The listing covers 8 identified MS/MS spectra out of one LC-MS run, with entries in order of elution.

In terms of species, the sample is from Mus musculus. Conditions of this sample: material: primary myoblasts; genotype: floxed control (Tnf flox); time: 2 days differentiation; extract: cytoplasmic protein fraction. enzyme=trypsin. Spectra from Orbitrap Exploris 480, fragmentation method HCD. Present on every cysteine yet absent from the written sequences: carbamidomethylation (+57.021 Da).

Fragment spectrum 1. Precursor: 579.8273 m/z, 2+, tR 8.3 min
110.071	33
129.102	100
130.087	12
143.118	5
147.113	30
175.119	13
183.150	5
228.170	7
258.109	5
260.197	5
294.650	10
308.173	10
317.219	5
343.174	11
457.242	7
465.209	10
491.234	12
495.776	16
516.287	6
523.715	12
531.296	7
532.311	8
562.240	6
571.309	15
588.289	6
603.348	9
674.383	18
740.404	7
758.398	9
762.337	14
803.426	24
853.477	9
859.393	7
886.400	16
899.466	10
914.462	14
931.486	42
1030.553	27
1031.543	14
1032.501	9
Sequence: KVQEAASQGLK, very high
Intensity explained: 57% | Bond coverage: 9 of 10 | Source protein: Raftlin (Rftn1, Q6A0D4)
Assigned peaks: y1 147.113 | y2 260.197 | y3 317.219 | y5 532.311 | y6 603.348 | y7 674.383 | y8 803.426 | y9 931.486 | y10 1030.553 | b2 228.170 | b9 899.466 | y1-H2O 129.102 | y1-NH3 130.087 | y9-NH3 914.462 | y9-H2O 2+ 457.242 | parent-NH3 2+ 571.309

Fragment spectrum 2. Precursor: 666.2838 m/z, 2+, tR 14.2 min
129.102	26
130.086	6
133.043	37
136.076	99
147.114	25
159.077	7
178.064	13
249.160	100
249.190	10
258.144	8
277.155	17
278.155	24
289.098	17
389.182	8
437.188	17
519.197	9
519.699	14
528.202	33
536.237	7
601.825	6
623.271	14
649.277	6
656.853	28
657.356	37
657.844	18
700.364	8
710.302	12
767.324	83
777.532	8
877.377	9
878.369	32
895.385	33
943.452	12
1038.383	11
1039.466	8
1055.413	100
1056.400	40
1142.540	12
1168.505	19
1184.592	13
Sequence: YLCQGSSEEMK, very high
Intensity explained: 76% | Bond coverage: 9 of 10 | Source protein: Cullin-7 (Cul7, Q8VE73)
Assigned peaks: y1 147.114 | y2 278.155 | y4 536.237 | y5 623.271 | y6 710.302 | y7 767.324 | y8 895.385 | y9 1055.413 | y9 2+ 528.202 | y10 1168.505 | b2 277.155 | b3 437.188 | y1-H2O 129.102 | y1-NH3 130.086 | y3-H2O 389.182 | y8-H2O 877.377 | y8-NH3 878.369 | y9-NH3 1038.383 | y9-H2O 2+ 519.197 | y9-NH3 2+ 519.699 | a2 249.160 | internal CQ 289.098 | imm(C(cam)) 133.043 | imm(Y) 136.076

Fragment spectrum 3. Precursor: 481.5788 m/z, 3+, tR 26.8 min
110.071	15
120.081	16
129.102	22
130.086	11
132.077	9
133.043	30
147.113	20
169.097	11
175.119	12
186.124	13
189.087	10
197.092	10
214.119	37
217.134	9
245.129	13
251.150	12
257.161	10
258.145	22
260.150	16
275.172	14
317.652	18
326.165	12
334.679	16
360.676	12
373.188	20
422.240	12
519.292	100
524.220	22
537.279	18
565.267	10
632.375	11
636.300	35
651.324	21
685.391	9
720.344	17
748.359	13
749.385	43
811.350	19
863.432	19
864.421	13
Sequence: LHSAQNCLPFQK, very high
Intensity explained: 59% | Bond coverage: 8 of 11 | Source protein: Phosphoinositide 3-kinase regulatory subunit 4 (Pik3r4, Q8VD65)
Assigned peaks: y1 147.113 | y2 275.172 | y3 422.240 | y4 519.292 | y4 2+ 260.150 | y5 632.375 | b2 251.150 | b5 537.279 | b6 651.324 | b6 2+ 326.165 | b7 811.350 | y1-H2O 129.102 | y1-NH3 130.086 | y2-H2O 257.161 | y2-NH3 258.145 | b6-NH3 2+ 317.652 | internal PF-CO 217.134 | internal PF 245.129 | internal PFQ 373.188 | imm(H) 110.071 | imm(F) 120.081 | imm(C(cam)) 133.043
Likely interfering peptide: VNLAM(ox)DVGK (2+), giving b2 214.119 | y5 565.267 | y6 636.300 | y7 749.385 | y8 863.432

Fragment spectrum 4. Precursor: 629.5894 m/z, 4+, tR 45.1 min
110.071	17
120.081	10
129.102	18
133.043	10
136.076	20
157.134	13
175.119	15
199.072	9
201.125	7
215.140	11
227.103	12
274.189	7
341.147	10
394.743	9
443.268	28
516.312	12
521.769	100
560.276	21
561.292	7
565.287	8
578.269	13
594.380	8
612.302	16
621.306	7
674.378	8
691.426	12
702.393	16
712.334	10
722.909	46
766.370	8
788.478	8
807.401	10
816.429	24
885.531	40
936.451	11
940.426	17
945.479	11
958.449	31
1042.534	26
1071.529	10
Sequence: ELSREDLDLPPEHVPPPPRPPK, high
Intensity explained: 46% | Bond coverage: 8 of 21 | Source protein: Tyrosine-protein phosphatase non-receptor type 1 (Ptpn1, P35821)
Assigned peaks: y5 594.380 | y6 691.426 | y7 788.478 | y7 2+ 394.743 | y8 885.531 | y8 2+ 443.268 | y12 2+ 674.378 | y13 2+ 722.909 | b8 958.449 | b9 1071.529 | b13 2+ 766.370 | y1-H2O 129.102 | b6-H2O 712.334 | b8-H2O 940.426 | b14-NH3 2+ 807.401 | a2 215.140 | internal LS 201.125 | internal PE 227.103 | imm(H) 110.071

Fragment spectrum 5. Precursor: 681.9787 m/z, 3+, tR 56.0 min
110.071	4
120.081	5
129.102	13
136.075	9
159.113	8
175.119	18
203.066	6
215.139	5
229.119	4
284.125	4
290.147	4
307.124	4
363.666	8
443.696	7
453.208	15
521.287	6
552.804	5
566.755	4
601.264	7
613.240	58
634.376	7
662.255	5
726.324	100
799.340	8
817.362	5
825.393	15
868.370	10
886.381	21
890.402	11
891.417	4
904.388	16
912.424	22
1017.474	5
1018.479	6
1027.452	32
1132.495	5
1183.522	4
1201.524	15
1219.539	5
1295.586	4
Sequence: ELKDSEDSLDSVLCYDR, very high
Intensity explained: 82% | Bond coverage: 10 of 16 | Source protein: Kelch-like protein 40 (Klhl40, Q9D783)
Assigned peaks: y1 175.119 | y2 290.147 | y3 453.208 | y4 613.240 | y4 2+ 307.124 | y5 726.324 | y5 2+ 363.666 | y6 825.393 | y7 912.424 | y8 1027.452 | b7 817.362 | b8 904.388 | b9 1017.474 | b10 1132.495 | b10 2+ 566.755 | b11 1219.539 | b7-H2O 799.340 | b8-H2O 886.381 | b8-H2O 2+ 443.696 | b11-H2O 1201.524 | b11-H2O 2+ 601.264 | a2 215.139 | internal DS 203.066 | internal LD 229.119 | imm(Y) 136.075 | b9 M+1 1018.479

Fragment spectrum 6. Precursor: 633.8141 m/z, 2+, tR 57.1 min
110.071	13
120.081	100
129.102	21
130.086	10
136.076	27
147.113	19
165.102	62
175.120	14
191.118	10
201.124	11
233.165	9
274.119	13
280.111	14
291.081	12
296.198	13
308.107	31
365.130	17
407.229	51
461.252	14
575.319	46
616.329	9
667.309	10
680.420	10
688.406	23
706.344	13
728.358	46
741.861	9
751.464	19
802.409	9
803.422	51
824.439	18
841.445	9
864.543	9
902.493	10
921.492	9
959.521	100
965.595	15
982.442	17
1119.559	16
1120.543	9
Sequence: FCGVDLPAPYK, very high
Intensity explained: 58% | Bond coverage: 8 of 10 | Source protein: tRNA pseudouridine synthase Pus10 (Pus10, Q9D3U0)
Assigned peaks: y1 147.113 | y3 407.229 | y5 575.319 | y6 688.406 | y7 803.422 | y8 902.493 | y9 959.521 | y10 1119.559 | b2 308.107 | b3 365.130 | y1-H2O 129.102 | y1-NH3 130.086 | a2 280.111 | imm(F) 120.081 | imm(Y) 136.076

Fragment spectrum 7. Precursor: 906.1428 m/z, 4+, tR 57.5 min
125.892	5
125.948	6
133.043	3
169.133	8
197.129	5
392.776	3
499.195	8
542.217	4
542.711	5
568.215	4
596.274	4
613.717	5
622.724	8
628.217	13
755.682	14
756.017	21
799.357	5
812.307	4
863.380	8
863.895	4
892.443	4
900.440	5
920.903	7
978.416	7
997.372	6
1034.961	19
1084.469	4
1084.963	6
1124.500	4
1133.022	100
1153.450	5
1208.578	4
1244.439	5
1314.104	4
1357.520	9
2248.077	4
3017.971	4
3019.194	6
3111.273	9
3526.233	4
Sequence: SHNECPSGQSCIPVLDDQCFVRPCTGVGECR, high
Intensity explained: 76% | Bond coverage: 12 of 30 | Source protein: Protein jagged-1 (Jag1, Q9QXX0)
Assigned peaks: y10 2+ 596.274 | y13 2+ 799.357 | y14 2+ 863.380 | y15 2+ 920.903 | y16 2+ 978.416 | y17 2+ 1034.961 | y19 2+ 1133.022 | y19 3+ 755.682 | b5 628.217 | b7 812.307 | b9 997.372 | b9 2+ 499.195 | b10 2+ 542.711 | b11 1244.439 | b11 2+ 622.724 | b12 1357.520 | y19-NH3 2+ 1124.500 | b11-H2O 2+ 613.717 | internal PV-CO 169.133 | internal PV 197.129 | imm(C(cam)) 133.043 | y19 3+ M+1 756.017

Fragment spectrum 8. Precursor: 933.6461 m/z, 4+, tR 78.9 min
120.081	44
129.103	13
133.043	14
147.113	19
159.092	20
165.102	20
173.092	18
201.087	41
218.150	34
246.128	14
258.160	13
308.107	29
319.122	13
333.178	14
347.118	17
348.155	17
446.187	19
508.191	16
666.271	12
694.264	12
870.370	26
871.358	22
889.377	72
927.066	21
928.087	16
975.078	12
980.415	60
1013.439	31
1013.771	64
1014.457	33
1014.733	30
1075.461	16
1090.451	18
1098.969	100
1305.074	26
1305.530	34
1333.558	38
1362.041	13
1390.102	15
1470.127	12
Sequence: AEFCWVCLGPWEPHGSAWYNCNRYNEDDAK, high
Intensity explained: 78% | Bond coverage: 12 of 29 | Source protein: E3 ubiquitin-protein ligase ARIH1 (Arih1, Q9Z1K5)
Assigned peaks: y1 147.113 | y2 218.150 | y3 333.178 | y18 2+ 1098.969 | y21 3+ 870.370 | y22 2+ 1333.558 | y22 3+ 889.377 | y23 2+ 1390.102 | y23 3+ 927.066 | y24 2+ 1470.127 | y24 3+ 980.415 | y25 3+ 1013.439 | y26 3+ 1075.461 | b2 201.087 | b3 348.155 | b4 508.191 | b5 694.264 | y1-H2O 129.103 | y18-NH3 2+ 1090.451 | a2 173.092 | a5 666.271 | internal FC 308.107 | internal CW-CO 319.122 | internal CW 347.118 | internal CWV 446.187 | imm(F) 120.081 | imm(C(cam)) 133.043 | imm(W) 159.092 | y25 3+ M+1 1013.771